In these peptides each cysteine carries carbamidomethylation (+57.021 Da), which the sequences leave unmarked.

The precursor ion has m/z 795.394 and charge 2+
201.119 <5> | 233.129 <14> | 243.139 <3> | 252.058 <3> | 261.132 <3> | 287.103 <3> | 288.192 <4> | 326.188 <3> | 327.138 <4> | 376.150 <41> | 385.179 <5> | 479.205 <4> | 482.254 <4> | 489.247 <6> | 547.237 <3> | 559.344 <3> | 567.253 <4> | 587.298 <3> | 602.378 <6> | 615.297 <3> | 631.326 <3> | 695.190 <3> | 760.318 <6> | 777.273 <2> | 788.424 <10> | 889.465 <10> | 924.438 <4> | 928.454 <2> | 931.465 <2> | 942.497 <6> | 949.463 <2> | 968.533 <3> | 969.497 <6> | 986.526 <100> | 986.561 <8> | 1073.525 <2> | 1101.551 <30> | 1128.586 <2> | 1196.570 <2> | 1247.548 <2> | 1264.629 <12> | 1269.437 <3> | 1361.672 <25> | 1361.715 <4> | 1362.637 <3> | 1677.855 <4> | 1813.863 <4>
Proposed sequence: DLPYDPTGELNSLR
Assignment confidence: 90%
Elemental formula: C69H108N18O25
Explained intensity: 61%
Observed mass: 1588.773 Da
Residues the ladder does not order: D1-L2, G8-R14
Identified fragments: 788.42: y7, 889.47: y8, 986.53: y9, 1101.55: y10, 1264.63: y11, 1361.67: y12, 969.50: y9-NH3, 376.15: internal PYD

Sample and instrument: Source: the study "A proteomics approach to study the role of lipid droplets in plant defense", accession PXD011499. Taxon: Arabidopsis thaliana. Recorded for this sample: material: leaf lipid droplets. The peptides result from digestion with trypsin. The mass spectrometer was TripleTOF 5600.